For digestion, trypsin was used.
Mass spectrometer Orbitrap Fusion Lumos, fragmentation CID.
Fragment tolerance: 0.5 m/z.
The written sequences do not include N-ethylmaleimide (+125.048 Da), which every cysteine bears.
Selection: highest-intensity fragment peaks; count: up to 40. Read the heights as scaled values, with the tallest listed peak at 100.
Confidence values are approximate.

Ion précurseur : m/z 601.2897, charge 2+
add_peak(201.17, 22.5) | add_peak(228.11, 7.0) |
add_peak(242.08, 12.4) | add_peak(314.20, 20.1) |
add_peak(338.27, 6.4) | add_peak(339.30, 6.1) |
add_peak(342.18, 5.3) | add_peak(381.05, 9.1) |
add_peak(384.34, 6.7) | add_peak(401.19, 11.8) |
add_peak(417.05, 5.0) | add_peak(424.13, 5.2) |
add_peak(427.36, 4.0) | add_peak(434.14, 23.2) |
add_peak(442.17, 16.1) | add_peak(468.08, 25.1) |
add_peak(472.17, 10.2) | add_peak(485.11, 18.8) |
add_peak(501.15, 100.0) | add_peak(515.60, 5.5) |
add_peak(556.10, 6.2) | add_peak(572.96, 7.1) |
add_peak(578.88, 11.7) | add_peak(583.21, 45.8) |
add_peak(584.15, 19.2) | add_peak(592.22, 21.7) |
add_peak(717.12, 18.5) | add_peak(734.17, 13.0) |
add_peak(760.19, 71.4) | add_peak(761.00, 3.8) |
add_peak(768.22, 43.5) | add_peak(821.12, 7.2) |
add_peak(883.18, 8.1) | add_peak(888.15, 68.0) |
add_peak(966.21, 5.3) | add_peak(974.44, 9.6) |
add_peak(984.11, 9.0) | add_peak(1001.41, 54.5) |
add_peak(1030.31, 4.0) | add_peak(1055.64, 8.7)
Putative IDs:
1) AEIQYESYAK (confident)
Mods: none | Chemical formula: C54H80N12O19 | Precursor error: -1.2 ppm | Observed mass: 1200.565 Da | Order not shown by the fragments: A1-E2, Y5-E6, A9-K10
Assignments: 201.17 b2+ or y2-NH3+, 314.20 b3+, 381.05 y3+, 424.13 b4-H2O+, 442.17 b4+, 468.08 y4+, 501.15 y8++, 592.22 parent-H2O++, 717.12 b6-NH3+, 734.17 b6+, 760.19 y6+, 761.00 y6+ 13C, 821.12 b7+, 888.15 y7+, 966.21 b8-H2O+, 984.11 b8+, 1001.41 y8+